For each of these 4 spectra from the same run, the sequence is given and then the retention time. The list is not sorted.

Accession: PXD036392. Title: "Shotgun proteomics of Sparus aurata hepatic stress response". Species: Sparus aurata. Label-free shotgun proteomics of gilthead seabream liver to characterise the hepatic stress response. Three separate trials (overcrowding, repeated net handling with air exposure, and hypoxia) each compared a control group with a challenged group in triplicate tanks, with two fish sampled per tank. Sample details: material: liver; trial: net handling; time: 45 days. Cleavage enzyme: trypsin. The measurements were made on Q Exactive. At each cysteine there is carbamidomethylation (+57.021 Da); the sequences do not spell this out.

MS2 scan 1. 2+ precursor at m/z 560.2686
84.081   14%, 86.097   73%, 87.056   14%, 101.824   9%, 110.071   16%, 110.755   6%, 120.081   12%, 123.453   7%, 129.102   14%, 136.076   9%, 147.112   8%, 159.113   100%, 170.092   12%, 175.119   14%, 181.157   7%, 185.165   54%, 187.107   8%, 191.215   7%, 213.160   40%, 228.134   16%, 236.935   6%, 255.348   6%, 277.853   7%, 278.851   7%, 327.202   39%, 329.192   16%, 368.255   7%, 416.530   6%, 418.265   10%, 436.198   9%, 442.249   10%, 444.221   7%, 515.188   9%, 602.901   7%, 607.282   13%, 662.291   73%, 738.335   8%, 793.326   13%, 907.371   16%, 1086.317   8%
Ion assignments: 662.291 = y5, 86.097 = immonium L/I, 185.165 = a2, 213.160 = b2, 327.202 = b3, 907.371 = y7, 228.134 = internal LN, 87.056 = immonium N, 175.119 = y1, 793.326 = y6, 436.198 = y3
Plausible peptides:
1. VLNMPETCR - 99%
RT (min): 41.7

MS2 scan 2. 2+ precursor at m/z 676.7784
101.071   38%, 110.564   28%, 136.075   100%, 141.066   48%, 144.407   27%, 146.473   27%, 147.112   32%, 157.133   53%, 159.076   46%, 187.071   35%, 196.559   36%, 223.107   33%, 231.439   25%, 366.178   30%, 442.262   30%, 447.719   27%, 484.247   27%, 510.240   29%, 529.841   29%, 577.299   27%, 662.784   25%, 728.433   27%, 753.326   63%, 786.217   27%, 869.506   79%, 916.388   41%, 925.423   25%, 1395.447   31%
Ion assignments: 136.075 = immonium Y, 753.326 = y6, 159.076 = a2, 916.388 = y7, 101.071 = immonium Q, 187.071 = b2, 147.112 = y1, 510.240 = y4
Plausible peptides:
1. GESYYQDMMTK - 99%
RT (min): 62.5

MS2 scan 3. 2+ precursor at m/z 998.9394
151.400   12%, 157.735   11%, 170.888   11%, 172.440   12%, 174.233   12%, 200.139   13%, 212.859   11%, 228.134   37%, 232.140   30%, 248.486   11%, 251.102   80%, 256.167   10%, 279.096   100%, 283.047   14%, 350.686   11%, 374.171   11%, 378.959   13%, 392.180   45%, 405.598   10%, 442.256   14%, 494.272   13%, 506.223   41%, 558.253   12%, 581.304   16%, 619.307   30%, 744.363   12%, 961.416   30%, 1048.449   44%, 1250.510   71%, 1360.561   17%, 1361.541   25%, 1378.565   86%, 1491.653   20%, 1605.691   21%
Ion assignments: 279.096 = b2, 1378.565 = y12, 251.102 = a2, 1250.510 = y11, 392.180 = b3, 1048.449 = y9, 506.223 = b4, 228.134 = internal LN, 961.416 = y8, 619.307 = b5, 232.140 = y2, 1361.541 = y12-NH3, 1605.691 = y14, 1491.653 = y13, 1360.561 = y12-H2O, 581.304 = y5, 200.139 = internal LN-CO, 494.272 = y4, 744.363 = y6, 374.171 = b3-H2O
Plausible peptides:
1. DYLNIQSDSGCYSYVGR - 99%
RT (min): 98.1

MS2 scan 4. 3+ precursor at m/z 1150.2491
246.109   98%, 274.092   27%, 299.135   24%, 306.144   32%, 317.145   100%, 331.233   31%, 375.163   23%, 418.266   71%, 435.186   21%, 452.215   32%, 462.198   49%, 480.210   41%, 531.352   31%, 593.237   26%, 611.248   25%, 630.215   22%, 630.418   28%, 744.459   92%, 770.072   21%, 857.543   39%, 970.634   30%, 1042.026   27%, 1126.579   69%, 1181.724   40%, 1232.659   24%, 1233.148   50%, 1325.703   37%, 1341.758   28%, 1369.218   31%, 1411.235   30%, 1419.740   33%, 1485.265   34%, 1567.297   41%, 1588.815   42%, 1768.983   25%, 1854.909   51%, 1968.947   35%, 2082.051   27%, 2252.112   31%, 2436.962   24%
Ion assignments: 317.145 = b4, 246.109 = b3, 744.459 = y7, 418.266 = y4, 1126.579 = y20++, 1854.909 = y16, 462.198 = b5-H2O, 1588.815 = y14, 480.210 = b5, 1181.724 = y11, 857.543 = y8, 1325.703 = y24++, 1968.947 = y17, 1485.265 = y27++, 1419.740 = y26++, 452.215 = a5, 306.144 = internal AAY, 1369.218 = y25++, 331.233 = y3, 531.352 = y5, 1411.235 = y26-NH3++, 970.634 = y9, 630.418 = y6, 1341.758 = y12, 2082.051 = y18, 593.237 = b6-H2O, 611.248 = b6, 1232.659 = y22++, 299.135 = b4-H2O
Plausible peptides:
1. SSAAYMTSSVLVGLLNHESCCPNLINVLSLAK - 99%
RT (min): 146.4